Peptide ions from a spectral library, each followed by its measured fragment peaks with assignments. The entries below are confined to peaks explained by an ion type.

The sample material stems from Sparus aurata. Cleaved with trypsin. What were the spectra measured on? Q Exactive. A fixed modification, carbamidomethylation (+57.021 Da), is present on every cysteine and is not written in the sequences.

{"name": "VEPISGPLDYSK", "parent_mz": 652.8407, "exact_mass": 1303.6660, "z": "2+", "peaks": [[129.102, 42, "y1-H2O"], [130.086, 12, "y1-NH3"], [136.076, 27, "immonium Y"], [147.113, 22, "y1"], [201.124, 56, "a2"], [234.145, 33, "y2"], [298.176, 13, "a3"], [397.208, 17, "y3"], [538.785, 22, "y10^2+"], [722.369, 27, "y6"], [779.390, 15, "y7"], [866.424, 100, "y8"], [1076.556, 13, "y10"], [1077.560, 16, "y10 13C"]]}
Probability: 0.99

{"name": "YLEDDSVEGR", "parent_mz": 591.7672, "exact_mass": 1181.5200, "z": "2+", "peaks": [[84.045, 6, "immonium E-H2O"], [86.097, 30, "immonium L/I"], [102.055, 3, "immonium E"], [136.075, 100, "immonium Y"], [158.092, 2, "y1-NH3"], [175.118, 7, "y1"], [215.139, 4, "int. LE-CO"], [232.140, 18, "y2"], [243.133, 2, "int. LE"], [249.159, 84, "a2"], [277.154, 15, "b2"], [361.181, 6, "y3"], [406.196, 2, "b3"], [442.241, 2, "y4-H2O"], [460.250, 5, "y4"], [547.282, 24, "y5"], [662.309, 14, "y6"], [777.334, 19, "y7"], [888.368, 8, "y8-H2O"], [906.377, 37, "y8"], [1019.455, 6, "y9"]]}
Probability: 0.99

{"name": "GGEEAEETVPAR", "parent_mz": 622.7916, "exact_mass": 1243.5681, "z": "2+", "peaks": [[102.055, 41, "immonium E"], [115.051, 35, "b2"], [175.119, 60, "y1"], [216.098, 22, "a3"], [244.093, 36, "b3"], [326.182, 23, "y3-NH3"], [343.209, 100, "y3"], [442.277, 40, "y4"], [543.325, 72, "y5"], [672.366, 62, "y6"], [801.406, 100, "y7"], [872.443, 68, "y8"]]}
Probability: 0.99